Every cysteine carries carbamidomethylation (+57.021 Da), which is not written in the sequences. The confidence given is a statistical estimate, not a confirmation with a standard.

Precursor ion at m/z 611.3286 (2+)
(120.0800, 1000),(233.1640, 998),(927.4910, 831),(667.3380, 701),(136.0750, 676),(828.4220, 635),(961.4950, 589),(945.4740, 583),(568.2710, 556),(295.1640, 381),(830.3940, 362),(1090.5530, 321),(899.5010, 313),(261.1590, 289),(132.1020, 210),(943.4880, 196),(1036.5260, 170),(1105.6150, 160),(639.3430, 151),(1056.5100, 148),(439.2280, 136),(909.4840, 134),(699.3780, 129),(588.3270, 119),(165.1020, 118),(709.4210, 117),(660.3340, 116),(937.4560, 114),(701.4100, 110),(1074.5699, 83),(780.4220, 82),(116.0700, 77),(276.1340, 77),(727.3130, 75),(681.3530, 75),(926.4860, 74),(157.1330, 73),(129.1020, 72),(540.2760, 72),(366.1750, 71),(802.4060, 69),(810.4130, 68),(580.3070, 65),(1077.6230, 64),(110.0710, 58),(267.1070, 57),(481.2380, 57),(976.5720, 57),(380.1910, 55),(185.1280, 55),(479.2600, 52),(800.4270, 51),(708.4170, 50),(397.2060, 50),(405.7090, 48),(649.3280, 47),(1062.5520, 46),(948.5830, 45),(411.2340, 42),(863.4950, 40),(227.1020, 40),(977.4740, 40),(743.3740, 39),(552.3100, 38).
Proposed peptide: FLSTLHEVYL (very strong, 99%)
Chemical formula: C59H88N12O16
Precursor mass error: -1.2 ppm
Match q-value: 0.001
From protein: mRNA-decapping enzyme 1A (DCP1A, Q9NPI6)
Residues: 561-570
Precursor neutral mass: 1220.643 Da
Order taken from the database: S3-L5
Ions assigned: y(1) +L at 132.1020, y(2) +Y at 295.1640, y(5) +HEV at 660.3340, y(8) +STL at 961.4950, y(9) +L at 1074.5699, b(2) +FL at 261.1590, b(6) at 699.3780, b(7) +E at 828.4220, b(8) +V at 927.4910, b(9) +Y at 1090.5530, y(8)-18 at 943.4880, b(7)-18 at 810.4130, b(7)-18^2 at 405.7090, b(8)-18 at 909.4840, a(2) at 233.1640, a(7) at 800.4270, a(8) at 899.5010, a(9) at 1062.5520, HE internal at 267.1070, HEV internal at 366.1750, LHE internal at 380.1910, STLH internal at 439.2280, LHEV internal at 479.2600, TLHE internal at 481.2380, H immonium at 110.0710, F immonium at 120.0800, Y immonium at 136.0750

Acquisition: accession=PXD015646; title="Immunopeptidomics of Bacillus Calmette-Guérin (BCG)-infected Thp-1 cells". Experimental condition: organism: Homo sapiens infected with Mycobacterium bovis BCG; strain: THP-1; material: macrophage-like cells (PMA-differentiated); treatment: infection with BCG-GFP; extract: HLA class I-bound peptides (W6/32 immunoprecipitation); fraction: pooled odd HPLC fractions. Enzyme: none (no digestion step). MS/MS acquired on Orbitrap Fusion Lumos.